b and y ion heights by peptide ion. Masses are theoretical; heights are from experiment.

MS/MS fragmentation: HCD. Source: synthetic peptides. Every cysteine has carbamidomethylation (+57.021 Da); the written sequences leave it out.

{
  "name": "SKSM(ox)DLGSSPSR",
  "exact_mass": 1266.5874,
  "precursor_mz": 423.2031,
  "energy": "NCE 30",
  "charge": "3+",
  "mass_to_charge": [175.119, 180.106, 216.134, 223.622, 225.604, 262.151, 283.118, 359.204, 446.236, 450.202, 533.268, 565.229, 590.289, 678.313, 735.334],
  "rel_int": [39, 28, 15, 3, 3, 17, 12, 96, 39, 8, 35, 85, 100, 4, 5],
  "assignment": ["y1", "y3²⁺", "b2", "y4²⁺", "b4²⁺", "y2", "b5²⁺", "y3", "y4", "b4", "y5", "b5", "y6", "b6", "b7"]
}

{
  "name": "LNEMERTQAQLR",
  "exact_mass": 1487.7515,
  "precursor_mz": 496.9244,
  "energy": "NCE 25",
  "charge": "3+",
  "mass_to_charge": [175.119, 228.134, 244.153, 288.203, 308.182, 357.177, 358.706, 387.184, 416.262, 436.757, 437.708, 487.299, 501.278, 566.798, 615.357, 617.260, 631.320, 657.827, 688.341, 716.405, 874.409],
  "rel_int": [1, 18, 1, 1, 1, 5, 1, 1, 2, 8, 1, 7, 33, 34, 1, 1, 100, 1, 80, 1, 1],
  "assignment": ["y1", "b2", "y4²⁺", "y2", "y5²⁺", "b3", "y6²⁺", "b6²⁺", "y3", "y7²⁺", "b7²⁺", "y4", "y8²⁺", "y9²⁺", "y5", "b5", "y10²⁺", "b11²⁺", "y11²⁺", "y6", "b7"]
}

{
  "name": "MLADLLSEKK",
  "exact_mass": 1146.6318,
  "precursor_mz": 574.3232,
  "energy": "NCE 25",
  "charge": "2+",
  "mass_to_charge": [147.113, 245.132, 275.208, 316.169, 404.250, 416.742, 431.196, 452.261, 491.282, 508.803, 544.280, 604.366, 657.364, 717.451, 744.396, 832.477, 873.439, 903.515, 1001.534, 1016.599],
  "rel_int": [6, 46, 14, 10, 3, 1, 12, 20, 14, 23, 7, 16, 4, 15, 1, 25, 4, 100, 2, 17],
  "assignment": ["y1", "b2", "y2", "b3", "y3", "y7²⁺", "b4", "y8²⁺", "y4", "y9²⁺", "b5", "y5", "b6", "y6", "b7", "y7", "b8", "y8", "b9", "y9"]
}

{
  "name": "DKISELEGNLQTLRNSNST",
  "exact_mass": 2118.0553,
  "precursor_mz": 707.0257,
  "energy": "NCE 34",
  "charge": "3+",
  "mass_to_charge": [120.066, 207.098, 244.129, 357.213, 408.211, 444.245, 493.743, 550.285, 573.288, 678.317, 686.372, 791.401, 799.431, 815.415, 856.452, 872.436, 892.448, 899.968, 956.990, 986.479, 1020.507, 1099.563, 1133.591, 1227.622],
  "rel_int": [79, 48, 100, 79, 5, 17, 12, 13, 43, 40, 53, 37, 9, 29, 15, 20, 90, 7, 15, 71, 44, 18, 5, 10],
  "assignment": ["y1", "y2", "b2", "b3", "b7²⁺", "b4", "b9²⁺", "b10²⁺", "b5", "y6", "b6", "y7", "b14²⁺", "b7", "b15²⁺", "b8", "y8", "b16²⁺", "b17²⁺", "b9", "y9", "b10", "y10", "b11"]
}

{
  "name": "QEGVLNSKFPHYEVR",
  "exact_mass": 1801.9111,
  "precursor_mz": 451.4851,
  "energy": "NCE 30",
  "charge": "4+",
  "mass_to_charge": [175.119, 274.187, 352.180, 400.706, 403.230, 414.198, 426.219, 463.914, 474.240, 496.937, 515.944, 538.288, 566.293, 581.804, 638.825, 695.367, 703.352, 800.405, 947.473],
  "rel_int": [29, 26, 41, 27, 16, 3, 16, 36, 21, 3, 13, 20, 66, 50, 43, 25, 16, 100, 32],
  "assignment": ["y1", "y2", "y5²⁺", "y6²⁺", "y3", "b4", "y10³⁺", "y11³⁺", "y7²⁺", "y12³⁺", "y13³⁺", "y8²⁺", "y4", "y9²⁺", "y10²⁺", "y11²⁺", "y5", "y6", "y7"]
}

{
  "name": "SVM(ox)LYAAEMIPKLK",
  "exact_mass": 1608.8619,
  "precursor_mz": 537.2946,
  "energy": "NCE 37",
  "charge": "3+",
  "mass_to_charge": [147.113, 187.108, 243.176, 260.197, 334.143, 388.292, 447.227, 465.278, 485.345, 598.429, 610.291, 681.328, 712.388, 729.469, 752.365, 858.512, 929.549, 1000.586, 1163.649],
  "rel_int": [8, 15, 5, 18, 16, 7, 6, 3, 100, 11, 3, 3, 1, 13, 2, 9, 12, 14, 6],
  "assignment": ["y1", "b2", "y4²⁺", "y2", "b3", "y3", "b4", "y8²⁺", "y4", "y5", "b5", "b6", "y12²⁺", "y6", "b7", "y7", "y8", "y9", "y10"]
}

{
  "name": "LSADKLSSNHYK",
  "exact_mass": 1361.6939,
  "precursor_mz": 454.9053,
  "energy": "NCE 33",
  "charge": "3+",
  "mass_to_charge": [147.113, 201.123, 224.121, 310.176, 368.175, 387.187, 424.717, 447.235, 488.764, 515.282, 546.278, 561.278, 581.796, 625.312, 648.310, 735.342, 848.426, 976.521, 1091.548],
  "rel_int": [13, 14, 1, 28, 2, 2, 2, 12, 30, 22, 21, 11, 30, 100, 17, 80, 62, 8, 6],
  "assignment": ["y1", "b2", "y3²⁺", "y2", "y6²⁺", "b4", "y7²⁺", "y3", "y8²⁺", "b5", "y9²⁺", "y4", "y10²⁺", "y11²⁺", "y5", "y6", "y7", "y8", "y9"]
}

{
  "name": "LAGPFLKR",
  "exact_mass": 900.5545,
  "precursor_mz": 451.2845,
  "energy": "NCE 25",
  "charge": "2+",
  "mass_to_charge": [175.119, 185.128, 242.150, 282.187, 303.214, 330.713, 359.224, 394.742, 416.298, 486.271, 563.366, 599.355, 660.419, 717.441, 788.478],
  "rel_int": [7, 19, 7, 2, 3, 19, 100, 51, 4, 1, 7, 1, 14, 58, 25],
  "assignment": ["y1", "b2", "b3", "y4²⁺", "y2", "y5²⁺", "y6²⁺", "y7²⁺", "y3", "b5", "y4", "b6", "y5", "y6", "y7"]
}

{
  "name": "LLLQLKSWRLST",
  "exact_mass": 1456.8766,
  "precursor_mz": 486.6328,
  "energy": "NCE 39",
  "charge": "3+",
  "mass_to_charge": [120.066, 207.098, 227.175, 340.259, 439.248, 468.318, 476.283, 495.790, 559.819, 616.362, 662.362, 672.904, 749.394, 877.489, 990.573, 1118.632, 1231.716],
  "rel_int": [8, 5, 39, 2, 14, 2, 12, 6, 5, 14, 24, 4, 100, 70, 60, 16, 1],
  "assignment": ["y1", "y2", "b2", "b3", "y7²⁺", "b4", "y4", "y8²⁺", "y9²⁺", "y10²⁺", "y5", "y11²⁺", "y6", "y7", "y8", "y9", "y10"]
}

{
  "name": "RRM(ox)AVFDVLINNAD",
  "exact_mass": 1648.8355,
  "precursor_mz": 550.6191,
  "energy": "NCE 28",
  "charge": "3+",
  "mass_to_charge": [134.045, 205.082, 319.125, 433.168, 446.727, 496.261, 552.803, 609.345, 666.366, 723.388, 758.404, 758.906, 892.446],
  "rel_int": [8, 9, 2, 1, 16, 22, 100, 71, 79, 92, 1, 6, 1],
  "assignment": ["y1", "y2", "y3", "y4", "b7²⁺", "b8²⁺", "b9²⁺", "b10²⁺", "b11²⁺", "b12²⁺", "y7", "b13²⁺", "b7"]
}

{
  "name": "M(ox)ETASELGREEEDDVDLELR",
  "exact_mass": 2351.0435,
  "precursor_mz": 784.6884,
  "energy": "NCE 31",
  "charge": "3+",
  "mass_to_charge": [175.119, 277.085, 288.203, 378.133, 417.246, 449.170, 530.330, 536.202, 645.357, 744.425, 759.358, 787.868, 844.410, 859.452, 908.932, 952.448, 974.479, 987.966, 1038.490, 1103.011, 1103.521, 1232.564, 1361.607],
  "rel_int": [16, 51, 34, 17, 5, 2, 42, 1, 22, 23, 5, 32, 38, 18, 23, 81, 12, 83, 100, 15, 26, 5, 4],
  "assignment": ["y1", "b2", "y2", "b3", "y3", "b4", "y4", "b5", "y5", "y6", "y12²⁺", "y13²⁺", "y14²⁺", "y7", "y15²⁺", "y16²⁺", "y8", "y17²⁺", "y18²⁺", "y19²⁺", "y9", "y10", "y11"]
}